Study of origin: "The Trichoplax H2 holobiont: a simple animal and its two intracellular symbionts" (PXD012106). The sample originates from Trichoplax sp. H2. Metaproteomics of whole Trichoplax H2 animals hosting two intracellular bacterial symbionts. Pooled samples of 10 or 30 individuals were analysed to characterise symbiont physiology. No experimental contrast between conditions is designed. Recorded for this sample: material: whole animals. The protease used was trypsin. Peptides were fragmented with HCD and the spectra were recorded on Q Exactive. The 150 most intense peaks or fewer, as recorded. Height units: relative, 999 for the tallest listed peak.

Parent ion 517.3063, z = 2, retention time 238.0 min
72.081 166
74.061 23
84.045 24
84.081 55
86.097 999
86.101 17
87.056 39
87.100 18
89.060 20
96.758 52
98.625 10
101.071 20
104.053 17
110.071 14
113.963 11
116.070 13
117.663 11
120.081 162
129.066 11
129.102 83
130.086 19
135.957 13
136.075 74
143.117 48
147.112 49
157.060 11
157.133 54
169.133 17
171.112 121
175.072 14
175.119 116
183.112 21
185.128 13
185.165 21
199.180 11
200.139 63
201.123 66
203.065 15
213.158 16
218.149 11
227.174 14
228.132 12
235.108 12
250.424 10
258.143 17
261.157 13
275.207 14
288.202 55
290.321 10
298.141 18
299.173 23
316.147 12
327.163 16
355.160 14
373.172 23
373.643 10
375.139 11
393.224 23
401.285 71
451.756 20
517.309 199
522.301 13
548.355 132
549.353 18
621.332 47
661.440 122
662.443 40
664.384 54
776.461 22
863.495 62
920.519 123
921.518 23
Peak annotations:
y1: 175.119
y2: 288.202
y3: 401.285
y4: 548.355
y5: 661.440
y6: 776.461
y7: 863.495
y8: 920.519
b2: 171.112
b3: 258.143
b4: 373.172
y8-H2O^2: 451.756
b4-H2O: 355.160
a2: 143.117
SD-CO internal: 175.072
II-CO internal: 199.180
SD internal: 203.065
II internal: 227.174
LF internal: 261.157
SDL-H2O internal: 298.141
SDL internal: 316.147
immonium L/I: 86.097
immonium F: 120.081
immonium L/I+i: 87.100
y5+i: 662.443
y8+i: 921.518
First choice: LGSDLFIIR (confidence 99%)
Chemical formula: C48H80N12O13 | Theoretical neutral mass: 1032.5968 Da | Bond coverage: 8 of 8 | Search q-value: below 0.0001 | Precursor neutral mass: 1032.598 Da | Stretches of unproven order: none